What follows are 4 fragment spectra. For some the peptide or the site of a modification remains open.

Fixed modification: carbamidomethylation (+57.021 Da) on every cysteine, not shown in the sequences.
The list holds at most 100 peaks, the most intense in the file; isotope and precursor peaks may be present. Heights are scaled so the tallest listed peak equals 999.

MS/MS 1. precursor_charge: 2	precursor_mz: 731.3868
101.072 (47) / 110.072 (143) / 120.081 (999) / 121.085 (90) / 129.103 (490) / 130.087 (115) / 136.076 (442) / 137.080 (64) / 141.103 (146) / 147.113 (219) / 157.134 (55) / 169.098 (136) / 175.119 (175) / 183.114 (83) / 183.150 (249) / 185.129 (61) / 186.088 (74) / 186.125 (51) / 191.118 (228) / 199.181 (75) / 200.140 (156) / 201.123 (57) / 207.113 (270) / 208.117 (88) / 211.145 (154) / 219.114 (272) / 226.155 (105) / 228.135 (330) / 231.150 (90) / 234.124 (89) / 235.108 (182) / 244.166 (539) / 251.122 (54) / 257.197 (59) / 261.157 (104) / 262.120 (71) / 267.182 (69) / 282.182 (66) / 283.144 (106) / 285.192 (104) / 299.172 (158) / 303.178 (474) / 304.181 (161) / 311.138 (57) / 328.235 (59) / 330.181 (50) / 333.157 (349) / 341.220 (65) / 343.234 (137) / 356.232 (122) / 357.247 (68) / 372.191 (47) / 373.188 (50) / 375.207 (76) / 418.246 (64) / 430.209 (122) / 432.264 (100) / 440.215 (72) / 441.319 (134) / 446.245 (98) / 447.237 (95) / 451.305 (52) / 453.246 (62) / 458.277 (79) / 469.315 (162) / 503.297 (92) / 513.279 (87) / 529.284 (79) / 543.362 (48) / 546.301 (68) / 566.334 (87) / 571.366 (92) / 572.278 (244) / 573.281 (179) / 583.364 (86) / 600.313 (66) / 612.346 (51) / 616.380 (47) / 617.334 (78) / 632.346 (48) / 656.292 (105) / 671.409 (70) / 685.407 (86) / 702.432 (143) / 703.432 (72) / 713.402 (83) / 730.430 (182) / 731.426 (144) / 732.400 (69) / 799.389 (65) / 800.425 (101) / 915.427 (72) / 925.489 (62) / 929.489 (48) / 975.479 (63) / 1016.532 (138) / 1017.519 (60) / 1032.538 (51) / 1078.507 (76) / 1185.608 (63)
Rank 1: FANLSEEAGTVVPK
Estimated confidence: strong, 95%
Fragment matches:
  120.081 Imm-F
  121.085 Imm-F isotope
  129.103 y1-H2O
  130.087 y1-NH3
  147.113 y1
  191.118 a2
  219.114 b2
  226.155 y2-H2O
  244.166 y2
  299.172 int ANL
  333.157 b3
  343.234 y3
  418.246 a4
  446.245 b4
  671.409 y7
  929.489 y9
  1016.532 y10

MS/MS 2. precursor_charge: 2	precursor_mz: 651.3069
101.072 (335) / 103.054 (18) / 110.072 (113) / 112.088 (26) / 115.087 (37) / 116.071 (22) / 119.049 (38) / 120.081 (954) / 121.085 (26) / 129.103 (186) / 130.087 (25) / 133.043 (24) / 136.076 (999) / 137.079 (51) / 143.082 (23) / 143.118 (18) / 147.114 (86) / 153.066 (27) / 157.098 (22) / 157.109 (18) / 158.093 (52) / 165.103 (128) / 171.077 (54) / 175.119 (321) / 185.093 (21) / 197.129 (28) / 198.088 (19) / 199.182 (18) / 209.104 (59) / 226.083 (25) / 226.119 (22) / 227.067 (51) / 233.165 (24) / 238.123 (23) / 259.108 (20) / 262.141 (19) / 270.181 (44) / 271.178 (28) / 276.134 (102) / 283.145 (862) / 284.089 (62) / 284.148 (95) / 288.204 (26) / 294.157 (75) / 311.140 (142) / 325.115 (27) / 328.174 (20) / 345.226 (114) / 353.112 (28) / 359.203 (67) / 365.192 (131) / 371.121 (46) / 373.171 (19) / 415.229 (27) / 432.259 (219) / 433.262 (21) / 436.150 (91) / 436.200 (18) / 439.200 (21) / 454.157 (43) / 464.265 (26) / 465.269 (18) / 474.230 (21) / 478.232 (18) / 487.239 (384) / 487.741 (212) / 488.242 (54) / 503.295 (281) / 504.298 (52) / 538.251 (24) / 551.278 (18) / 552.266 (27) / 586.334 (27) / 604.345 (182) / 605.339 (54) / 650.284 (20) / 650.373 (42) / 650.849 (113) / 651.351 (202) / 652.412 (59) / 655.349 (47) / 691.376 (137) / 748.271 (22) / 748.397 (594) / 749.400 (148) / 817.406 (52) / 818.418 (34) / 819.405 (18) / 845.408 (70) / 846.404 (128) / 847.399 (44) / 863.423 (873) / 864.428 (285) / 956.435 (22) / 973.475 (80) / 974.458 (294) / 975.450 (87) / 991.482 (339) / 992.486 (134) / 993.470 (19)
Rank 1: unidentified

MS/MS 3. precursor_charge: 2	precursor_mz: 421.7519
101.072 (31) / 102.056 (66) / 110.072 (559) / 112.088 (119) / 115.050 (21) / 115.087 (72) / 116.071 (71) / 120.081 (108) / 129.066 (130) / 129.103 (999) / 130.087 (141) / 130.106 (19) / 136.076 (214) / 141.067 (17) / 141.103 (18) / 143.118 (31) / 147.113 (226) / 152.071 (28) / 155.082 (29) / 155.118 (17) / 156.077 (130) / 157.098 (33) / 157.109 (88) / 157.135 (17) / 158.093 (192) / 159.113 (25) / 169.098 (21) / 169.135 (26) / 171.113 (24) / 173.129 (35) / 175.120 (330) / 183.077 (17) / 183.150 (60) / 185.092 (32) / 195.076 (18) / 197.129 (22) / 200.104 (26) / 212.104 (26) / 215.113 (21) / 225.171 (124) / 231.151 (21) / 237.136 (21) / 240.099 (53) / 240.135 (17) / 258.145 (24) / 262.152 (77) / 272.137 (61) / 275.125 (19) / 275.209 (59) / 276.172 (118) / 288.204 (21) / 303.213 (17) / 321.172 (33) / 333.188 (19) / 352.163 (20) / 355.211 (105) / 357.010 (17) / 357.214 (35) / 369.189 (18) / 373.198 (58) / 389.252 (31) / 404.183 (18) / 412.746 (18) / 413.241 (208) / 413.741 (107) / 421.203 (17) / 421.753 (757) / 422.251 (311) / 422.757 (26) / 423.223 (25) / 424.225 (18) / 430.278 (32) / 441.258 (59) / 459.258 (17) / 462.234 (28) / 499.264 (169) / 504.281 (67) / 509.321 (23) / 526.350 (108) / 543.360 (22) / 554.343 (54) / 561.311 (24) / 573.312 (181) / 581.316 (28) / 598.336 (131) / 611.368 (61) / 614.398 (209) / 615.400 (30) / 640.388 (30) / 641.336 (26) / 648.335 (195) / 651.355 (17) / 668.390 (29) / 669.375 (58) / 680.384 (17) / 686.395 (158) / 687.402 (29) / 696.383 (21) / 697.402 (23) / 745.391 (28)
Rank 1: RLGGGLGGR
Estimated confidence: strong, 95%
Fragment matches:
  112.088 Imm-R-NH3
  157.109 y1-H2O
  158.093 y1-NH3
  175.120 y1
  215.113 y2-NH3
  272.137 y3-NH3
  412.746 prec-H2O++
  413.241 prec-NH3++
  413.741 prec-NH3++ isotope
  421.753 prec++
  422.251 prec++ isotope
  422.757 prec++ 2nd isotope
  441.258 b5
  499.264 y6-NH3
  526.350 a6
  554.343 b6
  573.312 y7
  611.368 b7
  640.388 a8
  651.355 b8-NH3
  668.390 b8
  669.375 y8-NH3
  686.395 y8
  687.402 y8 isotope

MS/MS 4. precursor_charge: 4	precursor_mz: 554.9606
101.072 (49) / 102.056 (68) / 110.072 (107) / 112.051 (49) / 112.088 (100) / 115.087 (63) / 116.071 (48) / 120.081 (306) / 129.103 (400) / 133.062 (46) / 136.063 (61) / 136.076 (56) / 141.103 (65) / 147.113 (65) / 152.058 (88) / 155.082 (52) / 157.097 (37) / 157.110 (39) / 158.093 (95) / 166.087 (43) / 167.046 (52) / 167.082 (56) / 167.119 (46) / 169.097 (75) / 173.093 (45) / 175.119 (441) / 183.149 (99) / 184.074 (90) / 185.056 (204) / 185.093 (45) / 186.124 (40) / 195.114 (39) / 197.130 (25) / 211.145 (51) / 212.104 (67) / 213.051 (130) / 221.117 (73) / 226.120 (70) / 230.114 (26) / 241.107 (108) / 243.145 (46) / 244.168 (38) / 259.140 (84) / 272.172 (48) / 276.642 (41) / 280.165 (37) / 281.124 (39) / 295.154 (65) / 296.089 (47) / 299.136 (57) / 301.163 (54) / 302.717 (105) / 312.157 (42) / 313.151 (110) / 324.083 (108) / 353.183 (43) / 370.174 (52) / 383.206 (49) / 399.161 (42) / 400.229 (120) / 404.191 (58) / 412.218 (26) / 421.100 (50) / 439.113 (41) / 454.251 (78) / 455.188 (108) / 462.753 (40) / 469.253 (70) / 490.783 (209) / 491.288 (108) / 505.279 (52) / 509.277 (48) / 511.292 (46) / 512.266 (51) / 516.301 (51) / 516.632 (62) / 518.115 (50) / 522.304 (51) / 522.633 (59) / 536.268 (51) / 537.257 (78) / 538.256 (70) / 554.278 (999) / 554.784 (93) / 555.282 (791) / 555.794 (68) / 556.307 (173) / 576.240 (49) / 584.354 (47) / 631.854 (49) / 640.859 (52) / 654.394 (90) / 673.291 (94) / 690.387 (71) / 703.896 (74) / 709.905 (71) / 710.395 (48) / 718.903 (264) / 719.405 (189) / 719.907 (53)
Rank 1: none found

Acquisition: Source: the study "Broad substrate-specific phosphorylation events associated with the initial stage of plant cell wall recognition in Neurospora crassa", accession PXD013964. Sample origin: Neurospora crassa. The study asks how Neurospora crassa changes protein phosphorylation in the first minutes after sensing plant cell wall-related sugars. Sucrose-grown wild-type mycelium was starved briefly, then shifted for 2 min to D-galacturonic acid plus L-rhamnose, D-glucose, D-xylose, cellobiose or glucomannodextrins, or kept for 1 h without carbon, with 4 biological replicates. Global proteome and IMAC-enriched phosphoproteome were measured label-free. The protease here was trypsin. Analysis was carried out on Q Exactive.